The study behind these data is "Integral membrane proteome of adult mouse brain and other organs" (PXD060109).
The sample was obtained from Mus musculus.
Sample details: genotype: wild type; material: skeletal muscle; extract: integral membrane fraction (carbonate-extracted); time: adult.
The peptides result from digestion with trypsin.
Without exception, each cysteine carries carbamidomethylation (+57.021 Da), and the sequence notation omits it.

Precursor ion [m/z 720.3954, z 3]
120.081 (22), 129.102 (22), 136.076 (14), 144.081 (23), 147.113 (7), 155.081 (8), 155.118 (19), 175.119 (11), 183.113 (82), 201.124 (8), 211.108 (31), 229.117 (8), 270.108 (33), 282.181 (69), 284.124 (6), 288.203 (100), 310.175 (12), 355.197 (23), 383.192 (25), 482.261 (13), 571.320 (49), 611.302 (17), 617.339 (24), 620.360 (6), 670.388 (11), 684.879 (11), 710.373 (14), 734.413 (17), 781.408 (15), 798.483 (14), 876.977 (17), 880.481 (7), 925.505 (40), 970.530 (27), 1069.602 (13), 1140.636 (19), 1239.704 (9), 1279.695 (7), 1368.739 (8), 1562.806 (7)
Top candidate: D(-18.01)IVPGDIVEVAVGDKVPADIR (uncertain, 45%); alternatively D(-18.01)IVPGDIVEVAVGDKVPADLR (uncertain, 45%)
These differ only by I and L, which have the same mass.
Assignments under the best match:
120.081 22 n/a
129.102 22 n/a
136.076 14 n/a
144.081 23 n/a
147.113 7 n/a
155.081 8 int PG
155.118 19 n/a
175.119 11 y1
183.113 82 a2
201.124 8 int DI-CO
211.108 31 b2
229.117 8 int DI
270.108 33 int PGD
282.181 69 a3
284.124 6 int PAD
288.203 100 y2
310.175 12 b3
355.197 23 n/a
383.192 25 int PGDI
482.261 13 int PGDIV
571.320 49 y5
611.302 17 int PGDIVE
617.339 24 y18+++
620.360 6 y12++
670.388 11 y6
684.879 11 y13++
710.373 14 n/a
734.413 17 y14++
781.408 15 n/a
798.483 14 y7
876.977 17 y17++
880.481 7 n/a
925.505 40 y18++
970.530 27 y9
1069.602 13 y10
1140.636 19 y11
1239.704 9 y12
1279.695 7 n/a
1368.739 8 y13
1562.806 7 n/a